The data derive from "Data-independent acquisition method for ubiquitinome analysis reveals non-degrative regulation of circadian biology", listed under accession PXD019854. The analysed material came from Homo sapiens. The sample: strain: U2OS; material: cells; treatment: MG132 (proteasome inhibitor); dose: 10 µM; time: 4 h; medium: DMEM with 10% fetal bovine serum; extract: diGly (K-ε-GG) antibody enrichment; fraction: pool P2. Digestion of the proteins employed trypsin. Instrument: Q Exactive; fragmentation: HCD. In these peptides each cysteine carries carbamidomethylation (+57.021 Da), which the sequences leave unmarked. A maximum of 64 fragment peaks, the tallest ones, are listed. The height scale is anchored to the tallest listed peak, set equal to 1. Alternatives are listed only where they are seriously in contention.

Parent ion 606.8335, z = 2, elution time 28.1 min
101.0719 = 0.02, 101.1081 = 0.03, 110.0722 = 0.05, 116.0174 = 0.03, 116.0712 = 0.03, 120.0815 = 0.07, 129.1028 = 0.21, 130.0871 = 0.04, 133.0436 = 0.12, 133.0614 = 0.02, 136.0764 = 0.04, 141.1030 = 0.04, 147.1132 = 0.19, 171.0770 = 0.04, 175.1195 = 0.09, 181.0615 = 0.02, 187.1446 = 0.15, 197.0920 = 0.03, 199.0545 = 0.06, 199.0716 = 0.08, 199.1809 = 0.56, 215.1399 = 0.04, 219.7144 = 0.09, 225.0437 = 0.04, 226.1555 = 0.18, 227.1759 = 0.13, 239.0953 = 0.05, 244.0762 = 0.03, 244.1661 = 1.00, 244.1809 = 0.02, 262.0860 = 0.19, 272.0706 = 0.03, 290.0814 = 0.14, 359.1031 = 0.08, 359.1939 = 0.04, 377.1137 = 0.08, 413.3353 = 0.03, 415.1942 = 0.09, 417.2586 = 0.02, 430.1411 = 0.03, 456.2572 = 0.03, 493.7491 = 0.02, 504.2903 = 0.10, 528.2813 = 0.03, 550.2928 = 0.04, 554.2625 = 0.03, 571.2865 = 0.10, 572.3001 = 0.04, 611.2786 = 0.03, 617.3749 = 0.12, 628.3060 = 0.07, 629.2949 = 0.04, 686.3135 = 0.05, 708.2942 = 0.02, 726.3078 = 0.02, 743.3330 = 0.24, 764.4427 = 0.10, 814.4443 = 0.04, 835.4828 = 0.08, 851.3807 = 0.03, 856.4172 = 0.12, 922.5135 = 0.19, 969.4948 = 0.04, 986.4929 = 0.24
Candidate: ILGDK[GG]NVDPK 0.99
Modified residues: a diglycine remnant of ubiquitin on K5; Elemental formula: C52H89N15O18; Precursor mass error: +1.2 ppm; Share of listed intensity explained: 50%; Bond coverage: 7 of 9; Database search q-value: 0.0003; Source protein: Protein angel homolog 2 (ANGEL2, Q5VTE6); Location: 148-157; Observed mass: 1211.652 Da; Order not fixed by the main ion series: G3-D4, N6-V7
Explained peaks:
101.0719 = 0.02 "?", 101.1081 = 0.03 "imm(K)", 110.0722 = 0.05 "?", 116.0174 = 0.03 "?", 116.0712 = 0.03 "?", 120.0815 = 0.07 "?", 129.1028 = 0.21 "y1-H2O", 130.0871 = 0.04 "y1-NH3", 133.0436 = 0.12 "?", 133.0614 = 0.02 "?", 136.0764 = 0.04 "?", 141.1030 = 0.04 "?", 147.1132 = 0.19 "y1", 171.0770 = 0.04 "?", 175.1195 = 0.09 "?", 181.0615 = 0.02 "?", 187.1446 = 0.15 "?", 197.0920 = 0.03 "?", 199.0545 = 0.06 "?", 199.0716 = 0.08 "?", 199.1809 = 0.56 "a2", 215.1399 = 0.04 "?", 219.7144 = 0.09 "?", 225.0437 = 0.04 "?", 226.1555 = 0.18 "y2-H2O", 227.1759 = 0.13 "b2", 239.0953 = 0.05 "?", 244.0762 = 0.03 "?", 244.1661 = 1.00 "y2", 244.1809 = 0.02 "?", 262.0860 = 0.19 "?", 272.0706 = 0.03 "?", 290.0814 = 0.14 "?", 359.1031 = 0.08 "?", 359.1939 = 0.04 "y3", 377.1137 = 0.08 "?", 413.3353 = 0.03 "?", 415.1942 = 0.09 "int. GDK[GG]", 417.2586 = 0.02 "?", 430.1411 = 0.03 "?", 456.2572 = 0.03 "int. K[GG]NV", 493.7491 = 0.02 "y8(2+)", 504.2903 = 0.10 "?", 528.2813 = 0.03 "int. LGDK[GG]", 550.2928 = 0.04 "y9(2+)", 554.2625 = 0.03 "?", 571.2865 = 0.10 "int. DK[GG]NV", 572.3001 = 0.04 "y5", 611.2786 = 0.03 "?", 617.3749 = 0.12 "?", 628.3060 = 0.07 "?", 629.2949 = 0.04 "?", 686.3135 = 0.05 "?", 708.2942 = 0.02 "?", 726.3078 = 0.02 "?", 743.3330 = 0.24 "?", 764.4427 = 0.10 "?", 814.4443 = 0.04 "y6", 835.4828 = 0.08 "?", 851.3807 = 0.03 "?", 856.4172 = 0.12 "?", 922.5135 = 0.19 "?", 969.4948 = 0.04 "b8", 986.4929 = 0.24 "y8"